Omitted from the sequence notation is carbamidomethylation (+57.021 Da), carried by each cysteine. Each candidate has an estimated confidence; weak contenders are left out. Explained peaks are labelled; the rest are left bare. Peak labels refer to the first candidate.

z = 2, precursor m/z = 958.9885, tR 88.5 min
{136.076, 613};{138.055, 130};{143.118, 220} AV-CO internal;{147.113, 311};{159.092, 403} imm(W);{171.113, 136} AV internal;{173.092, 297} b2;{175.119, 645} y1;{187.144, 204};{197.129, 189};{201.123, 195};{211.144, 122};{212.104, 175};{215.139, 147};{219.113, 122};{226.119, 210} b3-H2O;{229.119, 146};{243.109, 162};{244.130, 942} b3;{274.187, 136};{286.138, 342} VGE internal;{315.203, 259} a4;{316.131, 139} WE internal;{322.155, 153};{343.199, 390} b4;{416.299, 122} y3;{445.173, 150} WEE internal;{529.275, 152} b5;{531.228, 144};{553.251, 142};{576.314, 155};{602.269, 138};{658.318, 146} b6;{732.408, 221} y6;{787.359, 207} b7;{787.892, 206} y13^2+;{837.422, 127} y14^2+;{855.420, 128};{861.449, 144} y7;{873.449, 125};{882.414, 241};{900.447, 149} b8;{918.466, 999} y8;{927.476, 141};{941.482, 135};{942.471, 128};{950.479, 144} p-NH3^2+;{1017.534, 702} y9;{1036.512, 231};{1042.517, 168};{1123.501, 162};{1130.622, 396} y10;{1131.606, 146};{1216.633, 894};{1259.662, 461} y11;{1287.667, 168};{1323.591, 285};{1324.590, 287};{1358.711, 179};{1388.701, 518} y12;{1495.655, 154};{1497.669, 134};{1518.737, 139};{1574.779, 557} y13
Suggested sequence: TAAVWEEIVGESNDKLR
Probability: 0.99
Mods: none; Elemental formula: C83H133N23O29; Monoisotopic mass: 1915.9640 Da; Explained intensity: 56%; Backbone bonds with an ion: 12 of 16; Protein's organism: Homo sapiens

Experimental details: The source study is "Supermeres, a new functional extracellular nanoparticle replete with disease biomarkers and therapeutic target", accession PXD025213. Sample: Homo sapiens. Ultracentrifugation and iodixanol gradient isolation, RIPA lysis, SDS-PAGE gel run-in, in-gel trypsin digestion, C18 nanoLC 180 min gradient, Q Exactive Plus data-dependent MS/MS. Peptides were produced with trypsin as the protease. Note that the data were acquired on Q Exactive Plus with HCD fragmentation.